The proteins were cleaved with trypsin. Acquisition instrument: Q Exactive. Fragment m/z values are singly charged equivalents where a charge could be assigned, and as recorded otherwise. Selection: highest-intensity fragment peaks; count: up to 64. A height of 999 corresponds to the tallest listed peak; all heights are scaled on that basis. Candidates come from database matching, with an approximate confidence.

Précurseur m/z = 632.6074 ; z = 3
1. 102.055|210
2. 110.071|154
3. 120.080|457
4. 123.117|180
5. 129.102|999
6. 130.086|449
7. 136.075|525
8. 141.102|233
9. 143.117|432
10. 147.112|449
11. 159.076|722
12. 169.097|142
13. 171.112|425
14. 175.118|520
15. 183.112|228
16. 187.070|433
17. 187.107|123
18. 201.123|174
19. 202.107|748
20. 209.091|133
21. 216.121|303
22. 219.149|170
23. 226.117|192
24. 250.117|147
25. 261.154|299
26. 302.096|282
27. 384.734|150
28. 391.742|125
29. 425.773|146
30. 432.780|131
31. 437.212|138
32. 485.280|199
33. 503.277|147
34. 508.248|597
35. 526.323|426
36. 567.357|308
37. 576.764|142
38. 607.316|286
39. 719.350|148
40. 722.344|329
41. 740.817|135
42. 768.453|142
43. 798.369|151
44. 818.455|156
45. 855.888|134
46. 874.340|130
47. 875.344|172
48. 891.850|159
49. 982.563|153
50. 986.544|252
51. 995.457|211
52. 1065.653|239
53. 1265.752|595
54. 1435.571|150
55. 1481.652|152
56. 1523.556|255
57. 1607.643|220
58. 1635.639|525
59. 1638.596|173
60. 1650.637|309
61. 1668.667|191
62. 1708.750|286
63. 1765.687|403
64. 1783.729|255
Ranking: not identified